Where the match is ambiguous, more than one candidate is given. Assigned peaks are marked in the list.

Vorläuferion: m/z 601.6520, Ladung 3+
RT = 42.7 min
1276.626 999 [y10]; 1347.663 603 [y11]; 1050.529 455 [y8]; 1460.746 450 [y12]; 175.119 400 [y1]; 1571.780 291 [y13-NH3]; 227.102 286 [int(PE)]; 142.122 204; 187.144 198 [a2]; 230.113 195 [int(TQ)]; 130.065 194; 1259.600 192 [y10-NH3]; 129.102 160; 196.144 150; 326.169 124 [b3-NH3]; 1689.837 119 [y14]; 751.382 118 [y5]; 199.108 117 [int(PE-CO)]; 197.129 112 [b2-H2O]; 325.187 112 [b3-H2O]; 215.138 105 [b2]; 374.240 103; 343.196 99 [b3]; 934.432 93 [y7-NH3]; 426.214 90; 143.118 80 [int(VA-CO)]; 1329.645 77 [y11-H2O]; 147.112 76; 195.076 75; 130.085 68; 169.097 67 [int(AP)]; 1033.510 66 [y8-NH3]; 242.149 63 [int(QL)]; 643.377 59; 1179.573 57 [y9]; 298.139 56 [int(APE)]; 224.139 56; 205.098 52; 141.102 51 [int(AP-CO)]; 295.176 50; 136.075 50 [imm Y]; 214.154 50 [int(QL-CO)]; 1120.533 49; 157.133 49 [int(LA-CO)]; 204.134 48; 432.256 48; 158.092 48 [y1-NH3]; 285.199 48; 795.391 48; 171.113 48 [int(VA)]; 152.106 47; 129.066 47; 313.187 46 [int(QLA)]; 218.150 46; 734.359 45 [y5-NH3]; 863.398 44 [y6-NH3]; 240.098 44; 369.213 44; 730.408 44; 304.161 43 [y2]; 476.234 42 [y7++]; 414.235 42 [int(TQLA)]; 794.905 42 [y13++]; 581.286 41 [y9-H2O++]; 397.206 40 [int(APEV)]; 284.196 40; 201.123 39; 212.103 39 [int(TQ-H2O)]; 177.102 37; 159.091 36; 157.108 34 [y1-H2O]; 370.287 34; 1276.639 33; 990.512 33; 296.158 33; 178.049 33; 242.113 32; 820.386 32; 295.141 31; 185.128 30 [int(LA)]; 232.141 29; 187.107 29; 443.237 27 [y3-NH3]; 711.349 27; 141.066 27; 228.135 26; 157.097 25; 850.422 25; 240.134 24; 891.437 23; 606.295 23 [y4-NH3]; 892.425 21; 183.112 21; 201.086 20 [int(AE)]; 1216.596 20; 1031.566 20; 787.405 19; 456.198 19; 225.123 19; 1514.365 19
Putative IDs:
1. ITQLAPEVAEQYRER [0.99]
Modifications: none
Calculated monoisotopic mass: 1801.9323 Da
Matched intensity: 71%
Observed mass: 1801.934 Da
Residues whose order the peaks leave open: A9-E10, Q11-R13

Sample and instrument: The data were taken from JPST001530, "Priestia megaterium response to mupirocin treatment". In terms of species, the sample is from Priestia megaterium NBRC 15308 = ATCC 14581. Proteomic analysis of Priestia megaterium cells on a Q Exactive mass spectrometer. Recorded for this sample: strain: NBRC 15308 (ATCC 14581). Protease used: trypsin. These spectra were measured on Q Exactive.